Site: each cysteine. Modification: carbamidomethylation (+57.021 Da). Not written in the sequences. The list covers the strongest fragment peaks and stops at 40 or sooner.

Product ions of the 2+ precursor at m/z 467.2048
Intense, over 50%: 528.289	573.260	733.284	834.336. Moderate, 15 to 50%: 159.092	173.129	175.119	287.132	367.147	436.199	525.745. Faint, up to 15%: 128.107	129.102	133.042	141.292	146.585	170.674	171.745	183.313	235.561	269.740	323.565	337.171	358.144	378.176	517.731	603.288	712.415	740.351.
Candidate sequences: {"VTCHTCR": "99%"}
Formula: C35H60N14O12S2
Mass error: -0.7 ppm
Matched intensity: 66%
Cleavages seen: 5 of 6
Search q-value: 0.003
Precursor neutral mass: 932.395 Da
Interpreted peaks: 133.042 immonium C(cam) | 173.129 a(2) | 175.119 y(1) | 287.132 y(4) 2+ | 358.144 y(5)-H2O 2+ | 367.147 y(5) 2+ | 436.199 y(3) | 573.260 y(4) | 733.284 y(5) | 834.336 y(6)

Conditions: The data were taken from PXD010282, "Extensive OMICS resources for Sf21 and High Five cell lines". The study covers Spodoptera frugiperda and Trichoplusia ni. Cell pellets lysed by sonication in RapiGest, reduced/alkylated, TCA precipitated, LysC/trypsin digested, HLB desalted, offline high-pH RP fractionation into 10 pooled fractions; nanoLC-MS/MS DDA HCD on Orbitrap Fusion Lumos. Sample conditions: strain: High Five; material: cells; extract: tryptic peptides, high pH reversed-phase prefractionated; method: MaxQuant Andromeda peak list, HCD FTMS. The peptides come from proteins digested with trypsin. The peak lists were processed by MaxQuant, which moves fragments of known charge to their 1+ m/z.